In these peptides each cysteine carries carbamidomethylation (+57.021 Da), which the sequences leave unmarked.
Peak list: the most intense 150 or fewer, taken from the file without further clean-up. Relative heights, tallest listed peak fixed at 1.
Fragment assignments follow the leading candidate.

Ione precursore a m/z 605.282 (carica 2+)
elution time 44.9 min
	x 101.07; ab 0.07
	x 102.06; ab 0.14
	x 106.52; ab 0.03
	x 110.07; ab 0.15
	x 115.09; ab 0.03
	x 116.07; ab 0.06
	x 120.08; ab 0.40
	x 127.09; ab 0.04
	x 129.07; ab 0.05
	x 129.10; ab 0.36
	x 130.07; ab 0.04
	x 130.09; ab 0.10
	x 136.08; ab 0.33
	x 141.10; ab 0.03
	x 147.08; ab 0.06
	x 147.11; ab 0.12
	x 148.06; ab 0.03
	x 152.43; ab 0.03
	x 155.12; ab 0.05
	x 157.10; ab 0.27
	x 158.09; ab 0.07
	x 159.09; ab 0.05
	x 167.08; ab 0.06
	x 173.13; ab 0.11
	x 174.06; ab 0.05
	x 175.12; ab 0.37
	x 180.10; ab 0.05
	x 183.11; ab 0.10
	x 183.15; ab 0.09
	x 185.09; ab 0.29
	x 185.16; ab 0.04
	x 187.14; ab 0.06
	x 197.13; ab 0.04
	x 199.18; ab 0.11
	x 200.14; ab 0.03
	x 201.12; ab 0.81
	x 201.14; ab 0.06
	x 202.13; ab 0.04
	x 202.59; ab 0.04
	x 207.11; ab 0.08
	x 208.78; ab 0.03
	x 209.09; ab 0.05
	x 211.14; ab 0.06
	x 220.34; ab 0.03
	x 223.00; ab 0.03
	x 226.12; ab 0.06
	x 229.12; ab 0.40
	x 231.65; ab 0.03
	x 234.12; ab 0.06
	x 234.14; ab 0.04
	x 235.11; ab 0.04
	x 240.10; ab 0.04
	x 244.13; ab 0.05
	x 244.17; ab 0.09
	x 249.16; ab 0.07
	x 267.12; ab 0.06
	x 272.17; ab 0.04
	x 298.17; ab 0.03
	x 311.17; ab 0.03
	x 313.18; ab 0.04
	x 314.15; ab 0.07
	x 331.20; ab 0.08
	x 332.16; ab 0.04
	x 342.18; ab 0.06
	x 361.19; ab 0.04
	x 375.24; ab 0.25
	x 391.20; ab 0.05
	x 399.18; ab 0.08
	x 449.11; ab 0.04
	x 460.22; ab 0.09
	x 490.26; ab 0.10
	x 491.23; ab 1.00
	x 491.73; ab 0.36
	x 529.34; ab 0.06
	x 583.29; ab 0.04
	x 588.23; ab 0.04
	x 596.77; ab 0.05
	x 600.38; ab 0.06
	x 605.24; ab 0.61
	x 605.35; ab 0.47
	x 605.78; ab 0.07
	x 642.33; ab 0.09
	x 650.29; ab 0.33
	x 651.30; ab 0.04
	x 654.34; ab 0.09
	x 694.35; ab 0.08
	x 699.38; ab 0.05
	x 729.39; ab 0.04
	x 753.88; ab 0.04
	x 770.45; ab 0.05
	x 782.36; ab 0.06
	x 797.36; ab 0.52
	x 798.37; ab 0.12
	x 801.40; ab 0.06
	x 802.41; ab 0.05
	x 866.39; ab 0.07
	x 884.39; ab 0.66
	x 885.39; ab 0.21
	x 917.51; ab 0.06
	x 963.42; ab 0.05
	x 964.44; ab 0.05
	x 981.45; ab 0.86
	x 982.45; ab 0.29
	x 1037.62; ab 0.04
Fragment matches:
y1 +R 175.12
y3 +SL 375.24
y4 +D 490.26
y5 +C 650.29
y6 +F 797.36
y6^2 399.18
y7 +S 884.39
y8 +P 981.45
y8^2 491.23
b2 +VE 229.12
y1-NH3 158.09
y7-H2O 866.39
a2 201.12
a3 298.17
parent-NH3^2 596.77
internal PS-CO 157.10
internal PS-H2O 167.08
internal PS 185.09
internal SF-CO 207.11
internal SF 235.11
internal PSF-H2O 314.15
internal PSF 332.16
Imm-E 102.06
Imm-F 120.08
a2 isotope 202.13
y8^2 isotope 491.73
y6 isotope 798.37
y7 isotope 885.39
y8 isotope 982.45
Candidate sequences:
  VEPSFCDSLR | 99%
Mods: only the fixed ones
Formula: C51H80N14O18S
Monoisotopic mass: 1208.5496 Da
Protein: Bromodomain adjacent to zinc finger domain protein 2A (Baz2a, A0A1W2P6X9)
Residues: 942-951
Protein's organism: Mus musculus

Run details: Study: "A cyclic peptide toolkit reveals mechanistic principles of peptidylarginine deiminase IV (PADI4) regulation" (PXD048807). Sample: Mus musculus. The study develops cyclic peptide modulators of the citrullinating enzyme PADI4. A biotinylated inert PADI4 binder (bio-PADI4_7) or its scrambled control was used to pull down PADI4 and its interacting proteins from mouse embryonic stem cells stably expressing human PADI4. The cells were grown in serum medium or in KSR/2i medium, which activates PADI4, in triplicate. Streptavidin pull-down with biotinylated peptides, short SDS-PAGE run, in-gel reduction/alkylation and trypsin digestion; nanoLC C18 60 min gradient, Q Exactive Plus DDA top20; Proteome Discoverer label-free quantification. Recorded for this sample: strain: E14 mouse embryonic stem cells; material: cell lysate; genotype: stable expression of human PADI4; extract: cyclic peptide pull-down. The protease used was trypsin. Fragmented by HCD.